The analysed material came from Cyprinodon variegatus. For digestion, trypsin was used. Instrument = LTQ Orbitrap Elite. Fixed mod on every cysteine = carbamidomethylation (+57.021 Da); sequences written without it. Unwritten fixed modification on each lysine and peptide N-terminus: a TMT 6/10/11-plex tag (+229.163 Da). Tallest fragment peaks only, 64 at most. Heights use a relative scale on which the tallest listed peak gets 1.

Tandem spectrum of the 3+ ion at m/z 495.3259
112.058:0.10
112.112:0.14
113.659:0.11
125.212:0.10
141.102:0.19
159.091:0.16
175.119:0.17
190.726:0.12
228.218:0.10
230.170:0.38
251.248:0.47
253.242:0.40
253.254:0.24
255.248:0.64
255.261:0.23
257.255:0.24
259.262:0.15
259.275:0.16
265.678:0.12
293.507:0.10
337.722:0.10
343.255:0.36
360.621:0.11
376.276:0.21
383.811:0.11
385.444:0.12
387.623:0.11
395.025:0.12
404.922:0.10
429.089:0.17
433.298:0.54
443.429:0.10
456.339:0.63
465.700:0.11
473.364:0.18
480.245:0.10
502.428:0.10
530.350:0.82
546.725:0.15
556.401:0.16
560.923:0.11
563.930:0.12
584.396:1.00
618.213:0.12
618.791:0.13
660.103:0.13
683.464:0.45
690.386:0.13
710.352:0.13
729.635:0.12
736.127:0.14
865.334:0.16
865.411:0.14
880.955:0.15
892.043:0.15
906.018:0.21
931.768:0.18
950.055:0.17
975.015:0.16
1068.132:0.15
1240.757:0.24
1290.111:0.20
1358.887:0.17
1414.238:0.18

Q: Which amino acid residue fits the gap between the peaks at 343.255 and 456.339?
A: Taking the difference yields 113.084, in agreement with leucine or isoleucine (L/I), residue mass 113.084.

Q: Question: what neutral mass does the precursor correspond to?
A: By the relation M = (m/z − 1.00728) × 3, M is 1482.956 Da.

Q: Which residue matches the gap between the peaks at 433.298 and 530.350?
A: The distance between the peaks is 97.052, which fits the residue mass of proline (P), 97.053.

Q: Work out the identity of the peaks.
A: 376.276 -> y1 +K, 433.298 -> y2 +G, 530.350 -> y3 +P, 265.678 -> y3^2, 343.255 -> b1 +L, 456.339 -> b2 +L, 584.396 -> b3 +Q, 683.464 -> b4 +V, 556.401 -> a3, 230.170 -> intact tag

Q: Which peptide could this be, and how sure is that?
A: LLQVLGTPGK
Est. probability: 0.99
Next best: none

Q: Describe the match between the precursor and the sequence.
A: The calculated value is m/z 495.3253, and the resulting error is +1.3 ppm.